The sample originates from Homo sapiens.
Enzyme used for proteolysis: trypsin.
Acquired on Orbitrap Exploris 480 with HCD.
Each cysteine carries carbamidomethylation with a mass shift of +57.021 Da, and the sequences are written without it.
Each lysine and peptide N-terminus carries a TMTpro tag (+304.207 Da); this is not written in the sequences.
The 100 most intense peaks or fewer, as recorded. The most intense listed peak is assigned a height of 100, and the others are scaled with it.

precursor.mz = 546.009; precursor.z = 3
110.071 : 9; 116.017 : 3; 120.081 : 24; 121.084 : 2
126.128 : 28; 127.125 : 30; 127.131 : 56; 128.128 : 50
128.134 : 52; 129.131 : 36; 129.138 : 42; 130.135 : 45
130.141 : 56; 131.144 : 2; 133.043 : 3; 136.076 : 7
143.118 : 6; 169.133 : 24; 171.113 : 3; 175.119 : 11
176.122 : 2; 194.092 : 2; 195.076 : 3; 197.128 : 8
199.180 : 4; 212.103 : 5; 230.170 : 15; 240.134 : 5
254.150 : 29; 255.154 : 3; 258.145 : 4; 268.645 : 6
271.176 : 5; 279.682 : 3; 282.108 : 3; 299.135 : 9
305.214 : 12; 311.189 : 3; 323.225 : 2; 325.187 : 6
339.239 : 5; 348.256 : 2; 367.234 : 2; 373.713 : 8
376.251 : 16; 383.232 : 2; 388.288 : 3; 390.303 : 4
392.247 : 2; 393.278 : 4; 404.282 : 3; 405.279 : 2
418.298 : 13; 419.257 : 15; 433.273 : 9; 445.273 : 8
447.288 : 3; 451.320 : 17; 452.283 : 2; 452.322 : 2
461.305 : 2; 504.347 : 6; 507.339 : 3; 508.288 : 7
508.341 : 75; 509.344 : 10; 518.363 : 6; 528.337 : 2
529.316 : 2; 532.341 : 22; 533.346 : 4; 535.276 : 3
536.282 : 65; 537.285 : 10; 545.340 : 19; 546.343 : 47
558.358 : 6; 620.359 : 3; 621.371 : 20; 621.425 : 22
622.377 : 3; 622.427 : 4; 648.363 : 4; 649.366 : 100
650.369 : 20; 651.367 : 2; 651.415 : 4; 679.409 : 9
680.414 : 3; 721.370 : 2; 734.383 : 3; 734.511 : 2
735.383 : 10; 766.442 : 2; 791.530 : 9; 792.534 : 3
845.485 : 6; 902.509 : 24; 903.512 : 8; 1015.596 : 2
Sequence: ACIPVGLLGK
Est. probability: 99%
Runners-up: nothing close
Backbone bonds with an ion: 8 of 9
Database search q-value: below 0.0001
Neutral mass: 1635.005 Da
Ions assigned:
ion	m/z
reporter ion	126.128
reporter ion	127.125
reporter ion	127.131
reporter ion	128.128
reporter ion	128.134
reporter ion	129.131
reporter ion	129.138
reporter ion	130.135
reporter ion	130.141
reporter ion	131.144
imm(C(cam))	133.043
int GL-CO	143.118
int PV-CO	169.133
int GL	171.113
int PV	197.128
int PVG	254.150
int PVG M+1	255.154
cleaved tag	305.214
a1	348.256
int IPVG	367.234
b1	376.251
y1	451.320
y1 M+1	452.322
a2	508.288
y2	508.341
y2 M+1	509.344
b2	536.282
b2 M+1	537.285
a3	621.371
y3	621.425
a3 M+1	622.377
y3 M+1	622.427
b3	649.366
b3 M+1	650.369
y4	734.511
y5	791.530
y5 M+1	792.534
b5	845.485
b6	902.509
b6 M+1	903.512
b7	1015.596